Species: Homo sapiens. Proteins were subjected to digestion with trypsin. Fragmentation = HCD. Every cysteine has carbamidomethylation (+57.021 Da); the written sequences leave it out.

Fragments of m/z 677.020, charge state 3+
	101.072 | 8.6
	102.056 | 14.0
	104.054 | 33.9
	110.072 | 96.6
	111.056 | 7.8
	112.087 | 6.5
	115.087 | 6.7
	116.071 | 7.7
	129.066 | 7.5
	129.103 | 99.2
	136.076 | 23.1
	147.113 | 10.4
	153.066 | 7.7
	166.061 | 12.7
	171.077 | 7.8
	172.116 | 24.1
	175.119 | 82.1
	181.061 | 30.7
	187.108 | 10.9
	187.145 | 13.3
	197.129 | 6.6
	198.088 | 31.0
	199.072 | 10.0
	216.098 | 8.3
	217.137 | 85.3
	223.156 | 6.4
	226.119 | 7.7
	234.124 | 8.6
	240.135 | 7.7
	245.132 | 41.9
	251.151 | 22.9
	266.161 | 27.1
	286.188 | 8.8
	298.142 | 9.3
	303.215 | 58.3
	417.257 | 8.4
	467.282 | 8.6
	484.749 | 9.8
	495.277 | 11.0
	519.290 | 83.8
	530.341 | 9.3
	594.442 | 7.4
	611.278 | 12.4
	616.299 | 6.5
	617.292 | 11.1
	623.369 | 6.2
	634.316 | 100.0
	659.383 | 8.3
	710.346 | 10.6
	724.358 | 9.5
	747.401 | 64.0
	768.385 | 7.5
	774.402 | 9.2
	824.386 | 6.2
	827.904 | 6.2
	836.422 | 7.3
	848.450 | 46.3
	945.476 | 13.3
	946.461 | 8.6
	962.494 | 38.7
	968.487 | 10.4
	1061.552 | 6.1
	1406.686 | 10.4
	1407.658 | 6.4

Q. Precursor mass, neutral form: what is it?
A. Mass (neutral) 2028.038 Da, computed as (m/z − 1.00728) × 3.

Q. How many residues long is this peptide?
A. A total of 17 residues.

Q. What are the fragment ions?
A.
  102.056 immonium E
  104.054 immonium M
  110.072 immonium H
  112.087 immonium R-NH3
  175.119 y1
  198.088 int. NT-H2O
  216.098 int. NT
  217.137 a2
  223.156 int. IH-CO
  245.132 b2
  251.151 int. IH
  266.161 int. HK
  286.188 y2-NH3
  303.215 y2
  467.282 a4
  484.749 b8^2+
  495.277 b4
  519.290 y4
  617.292 y5-NH3
  623.369 b5
  634.316 y5
  747.401 y6
  827.904 y14-NH3^2+
  836.422 y14^2+
  848.450 y7
  962.494 y8
  968.487 b8
  1061.552 y9
  1406.686 y12

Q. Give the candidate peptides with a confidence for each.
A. MLIHKTEDVNTLDSEKR
Match confidence: 99%

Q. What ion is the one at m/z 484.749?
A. m/z 484.749 corresponds to b8^2+, i.e. the first 8 residues (MLIHKTED), charge 2+.